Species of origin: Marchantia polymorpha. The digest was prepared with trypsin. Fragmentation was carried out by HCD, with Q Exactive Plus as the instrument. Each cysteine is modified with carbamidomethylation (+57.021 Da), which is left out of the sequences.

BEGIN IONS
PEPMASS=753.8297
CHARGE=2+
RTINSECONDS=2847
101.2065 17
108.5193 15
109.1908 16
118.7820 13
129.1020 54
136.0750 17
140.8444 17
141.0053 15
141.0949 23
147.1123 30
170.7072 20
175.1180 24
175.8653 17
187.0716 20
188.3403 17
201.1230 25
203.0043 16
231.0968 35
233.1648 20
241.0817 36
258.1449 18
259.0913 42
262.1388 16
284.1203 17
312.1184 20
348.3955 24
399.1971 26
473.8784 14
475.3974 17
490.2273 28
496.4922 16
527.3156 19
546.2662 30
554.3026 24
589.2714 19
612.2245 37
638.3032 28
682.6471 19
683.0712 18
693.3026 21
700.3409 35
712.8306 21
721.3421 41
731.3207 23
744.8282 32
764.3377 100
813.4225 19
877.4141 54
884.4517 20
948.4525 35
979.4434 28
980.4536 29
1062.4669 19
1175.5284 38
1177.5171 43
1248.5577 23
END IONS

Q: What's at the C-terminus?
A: Lysine (K).

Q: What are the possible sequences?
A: EEADNAIAM[Oxidation]FHDK
Confidence: 0.99

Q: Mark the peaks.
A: y1 147.1123; y2 262.1388; y3 399.1971; y4 546.2662; y5 693.3026; y6 764.3377; y7 877.4141; y8 948.4525; y10 1177.5171; y10^2 589.2714; y11 1248.5577; b2 259.0913; y1-18 129.1020; y6-64 700.3409; y7-64 813.4225; b2-18 241.0817; b3-18 312.1184; b6-18 612.2245; a2 231.0968; p-18^2 744.8282; internal AD 187.0716

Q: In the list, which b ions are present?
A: b2.

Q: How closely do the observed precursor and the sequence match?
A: Error -0.5 ppm vs. calculated m/z 753.8301.

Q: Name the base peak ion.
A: The m/z 764.3377 peak is y6, meaning the last 6 residues (AMFHDK), charge 1+.